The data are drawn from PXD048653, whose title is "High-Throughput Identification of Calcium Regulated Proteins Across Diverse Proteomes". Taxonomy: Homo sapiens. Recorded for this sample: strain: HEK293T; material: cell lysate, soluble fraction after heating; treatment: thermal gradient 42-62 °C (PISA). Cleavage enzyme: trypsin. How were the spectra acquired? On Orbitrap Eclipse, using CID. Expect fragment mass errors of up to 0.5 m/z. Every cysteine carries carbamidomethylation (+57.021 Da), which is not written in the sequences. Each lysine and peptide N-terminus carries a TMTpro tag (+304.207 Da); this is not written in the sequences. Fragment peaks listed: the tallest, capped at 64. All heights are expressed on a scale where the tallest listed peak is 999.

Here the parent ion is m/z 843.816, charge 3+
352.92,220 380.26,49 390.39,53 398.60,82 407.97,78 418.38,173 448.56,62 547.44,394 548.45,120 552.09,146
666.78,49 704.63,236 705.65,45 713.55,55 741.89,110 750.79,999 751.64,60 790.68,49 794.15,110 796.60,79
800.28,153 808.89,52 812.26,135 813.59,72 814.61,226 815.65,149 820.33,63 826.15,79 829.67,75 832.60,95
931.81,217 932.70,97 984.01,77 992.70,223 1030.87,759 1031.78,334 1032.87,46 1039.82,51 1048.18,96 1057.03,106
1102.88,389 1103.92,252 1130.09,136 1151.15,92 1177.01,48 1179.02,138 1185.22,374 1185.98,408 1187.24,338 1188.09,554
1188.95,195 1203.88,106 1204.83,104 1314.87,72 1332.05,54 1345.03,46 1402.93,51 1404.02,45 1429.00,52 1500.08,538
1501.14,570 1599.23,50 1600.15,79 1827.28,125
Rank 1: IEPSTVVPAQTPWDKPR (confidence 99%)
Mods: only the fixed ones | Chemical formula: C103[13C]14H187N25[15N]4O32 | Explained intensity: 66% | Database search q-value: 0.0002 | Species: Homo sapiens | Measured neutral mass: 2528.426 Da
Fragment annotation:
y_10^2: 750.79
b_7: 1030.87
y_10 iso1: 1501.14
y_10: 1500.08
y_7-H2O: 1185.98
b_2: 547.44
y_6: 1102.88
b_7 iso1: 1031.78
y_6 iso1: 1103.92
y_3: 704.63
b_5-H2O: 814.61
y_3^2: 352.92
b_6: 931.81
b_1: 418.38
y_11^2: 800.28
b_5-H2O iso1: 815.65
y_6^2: 552.09
b_15^2: 1130.09
b_2 iso1: 548.45
y_10-H2O^2: 741.89
y_7: 1203.88
y_16^2: 1057.03
b_6 iso1: 932.70
b_5: 832.60
y_8-NH3: 1314.87
b_4-H2O: 713.55
y_8: 1332.05
a_1: 390.39
y_9: 1402.93
y_11: 1599.23
y_8^2: 666.78
y_9 iso1: 1404.02